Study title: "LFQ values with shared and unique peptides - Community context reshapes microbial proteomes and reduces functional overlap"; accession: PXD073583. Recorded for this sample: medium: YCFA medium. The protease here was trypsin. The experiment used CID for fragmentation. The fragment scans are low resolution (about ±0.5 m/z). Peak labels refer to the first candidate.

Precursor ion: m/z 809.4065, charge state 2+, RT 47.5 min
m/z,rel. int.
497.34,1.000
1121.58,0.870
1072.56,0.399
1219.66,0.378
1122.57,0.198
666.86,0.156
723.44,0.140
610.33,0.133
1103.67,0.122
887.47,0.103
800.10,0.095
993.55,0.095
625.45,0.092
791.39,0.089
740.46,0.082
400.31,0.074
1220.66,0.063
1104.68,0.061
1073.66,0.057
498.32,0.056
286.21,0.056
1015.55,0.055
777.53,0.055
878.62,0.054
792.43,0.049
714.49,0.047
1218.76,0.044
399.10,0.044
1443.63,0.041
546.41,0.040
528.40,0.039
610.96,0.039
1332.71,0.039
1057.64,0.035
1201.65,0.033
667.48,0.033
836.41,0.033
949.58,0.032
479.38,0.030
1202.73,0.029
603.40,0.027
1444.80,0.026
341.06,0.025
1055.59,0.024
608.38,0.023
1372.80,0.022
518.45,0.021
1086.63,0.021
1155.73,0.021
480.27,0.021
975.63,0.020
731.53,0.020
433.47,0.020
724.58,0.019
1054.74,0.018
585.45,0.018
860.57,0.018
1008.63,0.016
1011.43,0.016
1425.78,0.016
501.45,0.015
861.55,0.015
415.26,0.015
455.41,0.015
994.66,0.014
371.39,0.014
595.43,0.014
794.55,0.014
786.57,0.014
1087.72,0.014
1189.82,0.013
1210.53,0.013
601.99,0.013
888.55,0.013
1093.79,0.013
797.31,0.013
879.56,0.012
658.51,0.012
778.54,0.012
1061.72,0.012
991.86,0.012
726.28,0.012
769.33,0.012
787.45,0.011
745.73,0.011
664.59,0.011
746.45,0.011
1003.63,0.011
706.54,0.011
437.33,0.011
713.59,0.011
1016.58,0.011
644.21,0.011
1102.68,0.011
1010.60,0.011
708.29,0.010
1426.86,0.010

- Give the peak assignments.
  - 400.31: y(4)
- 497.34: y(5) +P
- 625.45: y(6) +Q
- 740.46: y(7) +D
- 887.47: y(8) +M(ox)
- 1015.55: y(9) +Q
- 1072.56: y(10) +G
- 1219.66: y(11) +F
- 610.33: y(11)++
- 1332.71: y(12) +I
- 666.86: y(12)++
- 546.41: b(5)
- 603.40: b(6) +G
- 878.62: b(8) +QM(ox)
- 993.55: b(9) +D
- 1121.58: b(10) +Q
- 1218.76: b(11) +P
- 1372.80: b(13) +PG
- 1443.63: b(14) +A
- 479.38: y(5)-H2O
- 608.38: y(6)-NH3
- 1055.59: y(10)-NH3
- 528.40: b(5)-H2O
- 714.49: b(7)-NH3
- 975.63: b(9)-H2O
- 1103.67: b(10)-H2O
- 518.45: a(5)
- 723.44: y(7)-NH3 or y(13)++
- 498.32: y(5) isotope
- 879.56: b(8) isotope
- 888.55: y(8) isotope
- 994.66: b(9) isotope
- 1016.58: y(9) isotope
- 1073.66: y(10) isotope
- 1122.57: b(10) isotope
- 1220.66: y(11) isotope
- 1444.80: b(14) isotope

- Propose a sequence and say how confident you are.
  TALIFGQM(ox)DQPPGAR (99%)

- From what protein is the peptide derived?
  ATP synthase subunit beta (atpD, A0A1M6BYC6, Butyrivibrio fibrisolvens), residues 206 to 220.

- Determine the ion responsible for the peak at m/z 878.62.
  m/z: 878.62 | Ion: b(8) | Description: the first 8 residues (TALIFGQM), charge 1+

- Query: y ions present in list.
  y4, y5, y6, y7, y8, y9, y10, y11 and y12.

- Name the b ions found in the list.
  b5, b6, b8, b9, b10, b11, b13 and b14.